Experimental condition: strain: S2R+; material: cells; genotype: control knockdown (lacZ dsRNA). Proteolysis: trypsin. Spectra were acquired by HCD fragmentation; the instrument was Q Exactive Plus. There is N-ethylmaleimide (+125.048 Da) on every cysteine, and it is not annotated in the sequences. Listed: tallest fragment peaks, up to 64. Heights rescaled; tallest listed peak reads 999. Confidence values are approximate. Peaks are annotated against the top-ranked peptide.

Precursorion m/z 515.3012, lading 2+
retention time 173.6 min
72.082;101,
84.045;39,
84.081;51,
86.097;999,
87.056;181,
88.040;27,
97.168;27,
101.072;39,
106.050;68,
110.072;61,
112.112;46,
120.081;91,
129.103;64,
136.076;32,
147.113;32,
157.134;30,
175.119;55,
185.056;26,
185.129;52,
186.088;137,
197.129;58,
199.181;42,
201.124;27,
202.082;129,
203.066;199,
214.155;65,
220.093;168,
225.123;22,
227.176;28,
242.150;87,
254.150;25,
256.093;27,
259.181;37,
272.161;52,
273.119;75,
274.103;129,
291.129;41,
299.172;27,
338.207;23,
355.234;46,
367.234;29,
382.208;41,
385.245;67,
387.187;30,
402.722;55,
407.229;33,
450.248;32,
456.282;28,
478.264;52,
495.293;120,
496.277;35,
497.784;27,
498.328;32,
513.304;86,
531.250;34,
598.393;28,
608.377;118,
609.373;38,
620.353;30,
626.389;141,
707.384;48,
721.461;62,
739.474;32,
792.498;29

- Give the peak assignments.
  84.045 = imm(Q-NH3) | 86.097 = imm(L/I) | 87.056 = imm(N) | 88.040 = y1-H2O | 101.072 = a1 | 106.050 = y1 | 157.134 = int AI-CO | 185.129 = int AI | 186.088 = int AN | 199.181 = int LL-CO | 201.124 = int LS | 202.082 = y2-H2O | 203.066 = y2-NH3 | 214.155 = a2 | 220.093 = y2 | 225.123 = b2-NH3 | 227.176 = int LL | 242.150 = b2 | 254.150 = int LSA-H2O | 272.161 = int LSA | 273.119 = y3-H2O | 274.103 = y3-NH3 | 291.129 = y3 | 299.172 = int IAN | 338.207 = b3-NH3 | 355.234 = b3 | 385.245 = int LLSA | 387.187 = y4-NH3 | 495.293 = b5-H2O | 496.277 = b5-NH3 | 513.304 = b5 | 598.393 = a6 | 608.377 = b6-H2O | 626.389 = b6 | 721.461 = b7-H2O | 739.474 = b7 | 792.498 = b8-H2O

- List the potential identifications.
  - QLLSAIIANS [0.99]